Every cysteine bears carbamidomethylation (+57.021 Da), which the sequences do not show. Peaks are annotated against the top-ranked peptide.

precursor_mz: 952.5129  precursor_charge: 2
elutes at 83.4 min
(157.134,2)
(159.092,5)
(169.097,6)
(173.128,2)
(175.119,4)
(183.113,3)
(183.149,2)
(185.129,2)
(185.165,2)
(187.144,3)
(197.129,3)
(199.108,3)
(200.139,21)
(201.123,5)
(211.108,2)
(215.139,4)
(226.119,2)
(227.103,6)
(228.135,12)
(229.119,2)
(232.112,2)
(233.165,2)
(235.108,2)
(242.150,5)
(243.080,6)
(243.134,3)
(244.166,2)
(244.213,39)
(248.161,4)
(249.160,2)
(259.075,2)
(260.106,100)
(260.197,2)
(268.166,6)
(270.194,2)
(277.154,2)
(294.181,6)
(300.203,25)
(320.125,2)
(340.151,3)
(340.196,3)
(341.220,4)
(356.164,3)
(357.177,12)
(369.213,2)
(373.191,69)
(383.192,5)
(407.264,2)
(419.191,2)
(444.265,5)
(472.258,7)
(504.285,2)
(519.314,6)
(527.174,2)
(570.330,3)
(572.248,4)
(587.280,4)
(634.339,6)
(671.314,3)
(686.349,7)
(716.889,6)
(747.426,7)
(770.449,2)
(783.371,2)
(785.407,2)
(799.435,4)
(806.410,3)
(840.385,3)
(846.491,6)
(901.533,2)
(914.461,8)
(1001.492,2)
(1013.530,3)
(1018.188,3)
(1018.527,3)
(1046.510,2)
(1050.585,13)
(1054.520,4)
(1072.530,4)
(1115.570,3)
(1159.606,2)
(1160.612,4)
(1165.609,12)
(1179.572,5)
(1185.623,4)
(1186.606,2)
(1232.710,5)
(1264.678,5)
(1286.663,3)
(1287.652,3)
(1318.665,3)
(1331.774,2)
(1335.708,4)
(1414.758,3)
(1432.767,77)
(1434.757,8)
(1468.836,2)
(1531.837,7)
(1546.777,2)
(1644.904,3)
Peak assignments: 260.106 is b2+, 1432.767 is y14+, 373.191 is b3+, 1050.585 is y10+, 1165.609 is y11+, 1531.837 is y15+, 472.258 is b4+, 747.426 is y7+, 268.166 is int(VPA), 169.097 is int(PA), 243.080 is b2-NH3+, 716.889 is y14++, 519.314 is y5+, 634.339 is y6+, 846.491 is y8+, 1264.678 is y12+, 383.192 is int(PAVD), 242.150 is int(QI), 444.265 is a4+, 201.123 is int(ID-CO), 587.280 is int(PAVDGF), 341.220 is int(QIV), 215.139 is int(IT), 248.161 is y2+, 1335.708 is y13+, 197.129 is int(VP), 1414.758 is y14-H2O+, 187.144 is int(IT-CO), 356.164 is b3-NH3+, 419.191 is int(VDGF), 185.129 is int(AI), 232.112 is a2+, 229.119 is int(ID), 157.134 is int(AI-CO), 320.125 is int(DGF)
Candidates, best first:
1. MQIVPAVDGFVIDSAITK [0.99]
Modifications: none
Calculated monoisotopic mass: 1903.0125 Da
Explained intensity: 58%
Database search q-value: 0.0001
Neutral mass: 1903.011 Da
Stretches of unproven order: M1-Q2, G9-F10, S14-I16, T17-K18

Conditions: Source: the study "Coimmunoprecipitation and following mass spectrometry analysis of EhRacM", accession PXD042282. The sample was sourced from Entamoeba histolytica HM-1:IMSS. Recorded for this sample: strain: HM-1:IMSS; material: trophozoites; genotype: empty vector (pEhEx-HA mock); treatment: DSP crosslinking; medium: BIS medium; extract: anti-HA co-immunoprecipitation eluate. Proteins were digested with trypsin. Run on Orbitrap Fusion Lumos.